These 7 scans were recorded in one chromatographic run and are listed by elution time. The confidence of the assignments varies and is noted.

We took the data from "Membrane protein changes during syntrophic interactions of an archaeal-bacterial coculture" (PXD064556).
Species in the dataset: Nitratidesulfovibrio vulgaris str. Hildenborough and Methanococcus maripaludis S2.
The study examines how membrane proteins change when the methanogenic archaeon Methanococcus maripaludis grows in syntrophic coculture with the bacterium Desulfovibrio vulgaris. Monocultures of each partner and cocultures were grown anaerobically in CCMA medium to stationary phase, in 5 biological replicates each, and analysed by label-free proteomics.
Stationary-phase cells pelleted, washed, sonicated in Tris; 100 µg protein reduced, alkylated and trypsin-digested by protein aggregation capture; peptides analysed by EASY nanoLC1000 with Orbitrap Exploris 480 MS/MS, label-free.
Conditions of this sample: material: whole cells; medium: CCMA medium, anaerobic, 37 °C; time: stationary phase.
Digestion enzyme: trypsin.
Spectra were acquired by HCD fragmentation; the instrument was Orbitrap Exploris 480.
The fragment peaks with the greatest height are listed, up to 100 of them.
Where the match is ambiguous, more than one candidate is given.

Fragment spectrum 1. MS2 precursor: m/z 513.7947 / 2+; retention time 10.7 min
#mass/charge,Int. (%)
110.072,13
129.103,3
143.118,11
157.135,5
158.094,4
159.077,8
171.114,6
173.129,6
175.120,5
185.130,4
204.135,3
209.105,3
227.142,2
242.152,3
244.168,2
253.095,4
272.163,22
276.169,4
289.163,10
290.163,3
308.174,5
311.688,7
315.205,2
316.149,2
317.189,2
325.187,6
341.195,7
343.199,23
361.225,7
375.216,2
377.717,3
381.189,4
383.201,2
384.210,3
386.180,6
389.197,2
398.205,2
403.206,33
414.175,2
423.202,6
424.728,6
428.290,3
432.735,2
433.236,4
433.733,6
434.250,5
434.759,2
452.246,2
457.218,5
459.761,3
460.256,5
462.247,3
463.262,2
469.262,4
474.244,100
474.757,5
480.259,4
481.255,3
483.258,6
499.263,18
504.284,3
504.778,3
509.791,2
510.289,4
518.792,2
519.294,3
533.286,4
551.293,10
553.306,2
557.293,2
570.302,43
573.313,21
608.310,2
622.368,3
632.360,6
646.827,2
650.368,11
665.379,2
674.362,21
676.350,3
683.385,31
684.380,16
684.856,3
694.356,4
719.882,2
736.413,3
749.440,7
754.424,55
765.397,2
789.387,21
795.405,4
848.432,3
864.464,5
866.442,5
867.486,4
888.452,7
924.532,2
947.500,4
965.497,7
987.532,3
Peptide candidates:
1. TGIAIAGTHGK with an M+1 precursor [0.99]
Theoretical neutral mass: 1024.5665 Da; Cleavages seen: 8 of 10; Taxon: Nitratidesulfovibrio vulgaris
Annotation: 110.072 -> H immonium | 129.103 -> y1-H2O | 159.077 -> b2 | 204.135 -> y2 | 242.152 -> int(GIA) | 244.168 -> a3 | 272.163 -> b3 | 315.205 -> a4 | 325.187 -> b4-H2O | 341.195 -> y3 | 343.199 -> b4 | 377.717 -> y8 2+ | 481.255 -> y5-H2O | 499.263 -> y5 | 504.284 -> precursor-H2O 2+ | 504.778 -> precursor-NH3 2+ | 570.302 -> y6 | 665.379 -> y7-H2O | 683.385 -> y7 | 736.413 -> y8-H2O | 754.424 -> y8 | 924.532 -> y10

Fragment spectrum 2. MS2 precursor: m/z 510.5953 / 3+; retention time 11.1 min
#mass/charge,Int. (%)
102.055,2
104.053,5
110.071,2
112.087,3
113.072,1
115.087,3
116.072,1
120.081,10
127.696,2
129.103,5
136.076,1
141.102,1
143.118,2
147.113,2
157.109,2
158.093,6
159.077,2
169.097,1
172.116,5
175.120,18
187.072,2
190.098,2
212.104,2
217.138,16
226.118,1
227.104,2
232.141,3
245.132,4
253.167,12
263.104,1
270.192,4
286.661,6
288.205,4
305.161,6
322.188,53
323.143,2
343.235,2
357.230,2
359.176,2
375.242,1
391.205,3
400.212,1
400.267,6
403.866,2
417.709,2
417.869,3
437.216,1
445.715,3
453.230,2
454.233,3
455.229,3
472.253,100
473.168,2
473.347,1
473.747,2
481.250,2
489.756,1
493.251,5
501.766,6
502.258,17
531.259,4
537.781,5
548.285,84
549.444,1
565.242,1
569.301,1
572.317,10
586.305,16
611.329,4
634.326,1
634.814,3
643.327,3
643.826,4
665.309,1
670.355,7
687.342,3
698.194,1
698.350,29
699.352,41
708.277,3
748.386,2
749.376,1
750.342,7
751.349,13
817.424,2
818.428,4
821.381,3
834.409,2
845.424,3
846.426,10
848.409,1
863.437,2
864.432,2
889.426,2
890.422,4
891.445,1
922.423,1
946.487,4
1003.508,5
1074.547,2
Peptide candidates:
1. MINPAGPTHGHEIR [0.99]
Theoretical neutral mass: 1528.7569 Da; Cleavages seen: 9 of 13; Taxon: Methanococcus maripaludis
Annotation: 102.055 -> E immonium | 104.053 -> M immonium | 110.071 -> H immonium | 112.087 -> R-NH3 immonium | 157.109 -> y1-H2O | 158.093 -> y1-NH3 | 175.120 -> y1 | 217.138 -> a2 | 245.132 -> b2 | 270.192 -> y2-H2O | 288.205 -> y2 | 359.176 -> b3 | 391.205 -> y11 3+ | 473.747 -> y8 2+ | 493.251 -> y9-H2O 2+ | 502.258 -> y9 2+ | 537.781 -> y10 2+ | 586.305 -> y11 2+ | 611.329 -> y5 | 634.326 -> y12-H2O 2+ | 634.814 -> y12-NH3 2+ | 643.327 -> y12 2+ | 643.826 -> y12 2+ M+1 | 748.386 -> y6 | 946.487 -> y8 | 1003.508 -> y9 | 1074.547 -> y10

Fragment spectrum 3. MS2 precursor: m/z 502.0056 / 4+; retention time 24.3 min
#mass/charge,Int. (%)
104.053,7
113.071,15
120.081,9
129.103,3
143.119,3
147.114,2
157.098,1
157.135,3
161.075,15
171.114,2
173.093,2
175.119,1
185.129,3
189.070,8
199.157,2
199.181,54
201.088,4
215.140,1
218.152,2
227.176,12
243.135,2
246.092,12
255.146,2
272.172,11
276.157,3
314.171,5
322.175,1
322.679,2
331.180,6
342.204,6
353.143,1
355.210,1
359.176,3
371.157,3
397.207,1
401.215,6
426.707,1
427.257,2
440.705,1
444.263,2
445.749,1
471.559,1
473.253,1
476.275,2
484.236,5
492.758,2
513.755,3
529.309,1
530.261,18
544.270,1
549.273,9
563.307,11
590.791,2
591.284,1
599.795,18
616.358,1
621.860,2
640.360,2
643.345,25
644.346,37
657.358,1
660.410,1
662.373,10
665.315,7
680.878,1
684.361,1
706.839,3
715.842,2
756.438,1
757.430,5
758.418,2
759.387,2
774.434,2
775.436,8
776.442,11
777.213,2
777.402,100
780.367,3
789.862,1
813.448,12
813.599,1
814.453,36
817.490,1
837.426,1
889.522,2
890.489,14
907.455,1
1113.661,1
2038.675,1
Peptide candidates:
1. IAEIFTMTAEQEREHAK with an M+1 precursor [0.90]
Theoretical neutral mass: 2002.9782 Da; Cleavages seen: 12 of 16; Taxon: Methanococcus maripaludis
Annotation: 104.053 -> M immonium | 120.081 -> F immonium | 129.103 -> y1-H2O | 147.114 -> y1 | 157.135 -> a2 | 185.129 -> b2 | 218.152 -> y2 | 314.171 -> b3 | 355.210 -> y3 | 427.257 -> b4 | 513.755 -> y8 2+ | 549.273 -> y9 2+ | 590.791 -> y10-H2O 2+ | 591.284 -> y10-NH3 2+ | 599.795 -> y10 2+ | 640.360 -> y5 | 657.358 -> b6-H2O | 665.315 -> y11 2+ | 706.839 -> y12-H2O 2+ | 715.842 -> y12 2+ | 780.367 -> y13-H2O 2+ | 907.455 -> b8

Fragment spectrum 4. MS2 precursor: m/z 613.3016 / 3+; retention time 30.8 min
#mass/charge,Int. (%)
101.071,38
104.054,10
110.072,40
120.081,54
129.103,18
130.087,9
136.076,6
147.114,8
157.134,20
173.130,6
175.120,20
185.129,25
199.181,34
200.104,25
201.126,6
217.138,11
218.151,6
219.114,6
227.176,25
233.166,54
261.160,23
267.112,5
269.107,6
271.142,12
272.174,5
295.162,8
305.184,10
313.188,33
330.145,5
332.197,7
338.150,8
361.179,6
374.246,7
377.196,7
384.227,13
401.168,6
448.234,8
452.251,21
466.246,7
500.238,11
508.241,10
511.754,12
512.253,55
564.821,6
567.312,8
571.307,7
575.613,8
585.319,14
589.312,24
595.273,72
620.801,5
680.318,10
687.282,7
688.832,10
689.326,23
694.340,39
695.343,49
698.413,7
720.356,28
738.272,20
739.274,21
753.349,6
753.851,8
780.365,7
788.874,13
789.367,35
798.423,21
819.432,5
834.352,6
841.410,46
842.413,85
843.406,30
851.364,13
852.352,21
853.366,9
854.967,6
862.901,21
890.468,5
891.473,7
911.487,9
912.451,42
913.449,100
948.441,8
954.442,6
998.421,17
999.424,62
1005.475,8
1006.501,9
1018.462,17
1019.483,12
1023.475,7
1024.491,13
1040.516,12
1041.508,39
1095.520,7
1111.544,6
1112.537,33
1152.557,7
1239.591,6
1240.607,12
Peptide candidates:
1. LFAEHSFDAVMHFSAK with an M+1 precursor [0.99]
Theoretical neutral mass: 1835.8665 Da; Cleavages seen: 14 of 15; Taxon: Nitratidesulfovibrio vulgaris
Annotation: 104.054 -> M immonium | 110.072 -> H immonium | 120.081 -> F immonium | 129.103 -> y1-H2O | 130.087 -> y1-NH3 | 147.114 -> y1 | 201.126 -> y2-NH3 | 218.151 -> y2 | 233.166 -> a2 | 261.160 -> b2 | 295.162 -> y5 2+ | 305.184 -> y3 | 332.197 -> b3 | 338.150 -> int(AEH) | 452.251 -> y4 | 571.307 -> y5-H2O | 589.312 -> y5 | 680.318 -> y12-NH3 2+ | 688.832 -> y12 2+ | 720.356 -> y6 | 753.349 -> y13 2+ | 753.851 -> y13 2+ M+1 | 780.365 -> y14-NH3 2+ | 788.874 -> y14 2+ | 819.432 -> y7 | 890.468 -> y8 | 891.473 -> y8 M+1 | 1005.475 -> y9 | 1018.462 -> b9 | 1152.557 -> y10 | 1239.591 -> y11

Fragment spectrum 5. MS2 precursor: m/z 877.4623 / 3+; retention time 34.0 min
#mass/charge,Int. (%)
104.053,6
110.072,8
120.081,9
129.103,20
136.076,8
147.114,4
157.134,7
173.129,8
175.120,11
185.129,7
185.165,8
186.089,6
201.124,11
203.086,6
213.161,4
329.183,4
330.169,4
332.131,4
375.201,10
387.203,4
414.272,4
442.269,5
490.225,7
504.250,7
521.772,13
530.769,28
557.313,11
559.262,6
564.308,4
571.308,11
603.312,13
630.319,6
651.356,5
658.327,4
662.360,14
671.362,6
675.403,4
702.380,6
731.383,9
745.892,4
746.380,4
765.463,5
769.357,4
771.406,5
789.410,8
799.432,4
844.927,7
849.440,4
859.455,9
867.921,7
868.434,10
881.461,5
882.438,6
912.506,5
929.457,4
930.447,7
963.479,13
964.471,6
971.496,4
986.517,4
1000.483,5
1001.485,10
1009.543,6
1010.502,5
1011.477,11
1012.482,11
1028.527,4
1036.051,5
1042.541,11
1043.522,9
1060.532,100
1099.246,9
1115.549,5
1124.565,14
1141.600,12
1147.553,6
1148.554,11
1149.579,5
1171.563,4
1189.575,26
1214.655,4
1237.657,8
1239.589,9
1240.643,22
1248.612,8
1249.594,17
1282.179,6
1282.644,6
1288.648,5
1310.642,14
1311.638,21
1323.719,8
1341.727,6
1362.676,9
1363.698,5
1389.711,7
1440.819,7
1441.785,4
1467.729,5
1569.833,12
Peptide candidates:
1. MAENLVIRDVVTVEPSSSVLDAER with an M+1 precursor [0.99]
Theoretical neutral mass: 2628.3429 Da; Cleavages seen: 17 of 23; Taxon: Methanococcus maripaludis
Annotation: 104.053 -> M immonium | 173.129 -> int(VT-CO) | 175.120 -> y1 | 185.165 -> int(LV-CO) | 201.124 -> int(VT) | 203.086 -> b2 | 213.161 -> int(LV) | 330.169 -> int(TVE) | 332.131 -> b3 | 375.201 -> y3 | 490.225 -> y4 | 521.772 -> b9 2+ | 530.769 -> y10 2+ | 559.262 -> b5 | 571.308 -> b10 2+ | 603.312 -> y5 | 658.327 -> b6 | 662.360 -> b12-H2O 2+ | 671.362 -> b12 2+ | 702.380 -> y6 | 771.406 -> b7 | 789.410 -> y7 | 963.479 -> y9 | 986.517 -> y18 2+ | 1036.051 -> y19 2+ | 1042.541 -> b9 | 1060.532 -> y10 | 1141.600 -> b10 | 1171.563 -> y11-H2O | 1189.575 -> y11 | 1240.643 -> y23-H2O 2+ | 1288.648 -> y12 | 1323.719 -> b12-H2O | 1341.727 -> b12 | 1569.833 -> b14

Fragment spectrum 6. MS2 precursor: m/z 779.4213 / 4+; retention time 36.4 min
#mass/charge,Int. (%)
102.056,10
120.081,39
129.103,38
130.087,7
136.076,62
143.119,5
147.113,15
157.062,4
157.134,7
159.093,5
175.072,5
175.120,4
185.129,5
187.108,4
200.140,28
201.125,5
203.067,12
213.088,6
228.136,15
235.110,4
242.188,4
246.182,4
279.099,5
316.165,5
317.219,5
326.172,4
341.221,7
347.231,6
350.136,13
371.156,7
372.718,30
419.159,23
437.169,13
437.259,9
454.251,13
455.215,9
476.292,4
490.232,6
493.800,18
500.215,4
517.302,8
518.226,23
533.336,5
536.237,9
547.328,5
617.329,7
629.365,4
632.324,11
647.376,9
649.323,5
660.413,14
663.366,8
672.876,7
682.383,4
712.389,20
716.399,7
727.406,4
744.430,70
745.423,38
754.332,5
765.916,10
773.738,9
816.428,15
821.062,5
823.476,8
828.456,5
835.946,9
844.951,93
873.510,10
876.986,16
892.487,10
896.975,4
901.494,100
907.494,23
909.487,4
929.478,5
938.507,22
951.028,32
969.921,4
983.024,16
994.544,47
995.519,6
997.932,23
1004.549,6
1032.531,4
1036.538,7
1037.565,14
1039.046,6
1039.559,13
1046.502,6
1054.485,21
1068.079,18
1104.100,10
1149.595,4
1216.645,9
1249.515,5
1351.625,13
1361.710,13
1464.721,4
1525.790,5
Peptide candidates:
1. KFSIALYDVSSSNLKVPDIEYPNSVSIK with an M+1 precursor [0.99]
Theoretical neutral mass: 3112.6332 Da; Cleavages seen: 17 of 27; Taxon: Methanococcus maripaludis
Annotation: 102.056 -> E immonium | 120.081 -> F immonium | 129.103 -> y1-H2O | 130.087 -> y1-NH3 | 136.076 -> Y immonium | 147.113 -> y1 | 242.188 -> y2-H2O | 326.172 -> int(PDI) | 347.231 -> y3 | 372.718 -> y7 2+ | 454.251 -> y8 2+ | 455.215 -> int(PDIE) | 476.292 -> b4 | 533.336 -> y5 | 547.328 -> b5 | 629.365 -> y6-H2O | 647.376 -> y6 | 660.413 -> b6 | 727.406 -> y7-NH3 | 744.430 -> y7 | 823.476 -> b7 | 876.986 -> b16 2+ | 907.494 -> y8 | 938.507 -> b8 | 983.024 -> b18 2+ | 995.519 -> y18 2+ | 1036.538 -> y9 | 1037.565 -> b9 | 1039.046 -> y19 2+ | 1039.559 -> b19 2+ | 1104.100 -> b20 2+ | 1361.710 -> y12 | 1525.790 -> b14

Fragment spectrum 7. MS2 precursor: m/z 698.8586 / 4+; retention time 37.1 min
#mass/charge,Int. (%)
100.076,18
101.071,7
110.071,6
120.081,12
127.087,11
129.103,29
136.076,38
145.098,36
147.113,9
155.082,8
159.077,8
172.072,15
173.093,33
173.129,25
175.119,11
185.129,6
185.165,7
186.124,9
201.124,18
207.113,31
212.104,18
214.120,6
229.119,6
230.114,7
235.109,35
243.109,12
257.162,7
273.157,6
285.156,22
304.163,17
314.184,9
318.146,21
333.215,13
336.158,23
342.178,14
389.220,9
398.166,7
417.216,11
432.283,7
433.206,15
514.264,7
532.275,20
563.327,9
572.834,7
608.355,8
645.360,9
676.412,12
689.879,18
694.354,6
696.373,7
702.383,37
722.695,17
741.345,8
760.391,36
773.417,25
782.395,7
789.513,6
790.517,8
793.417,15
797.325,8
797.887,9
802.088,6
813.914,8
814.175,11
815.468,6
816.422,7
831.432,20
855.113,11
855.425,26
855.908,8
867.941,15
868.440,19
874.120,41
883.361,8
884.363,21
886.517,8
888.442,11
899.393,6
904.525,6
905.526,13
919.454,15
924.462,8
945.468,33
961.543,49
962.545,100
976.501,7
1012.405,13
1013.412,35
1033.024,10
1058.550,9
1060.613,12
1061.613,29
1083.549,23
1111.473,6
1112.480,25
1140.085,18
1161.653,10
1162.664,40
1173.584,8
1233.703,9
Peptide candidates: no peptide assigned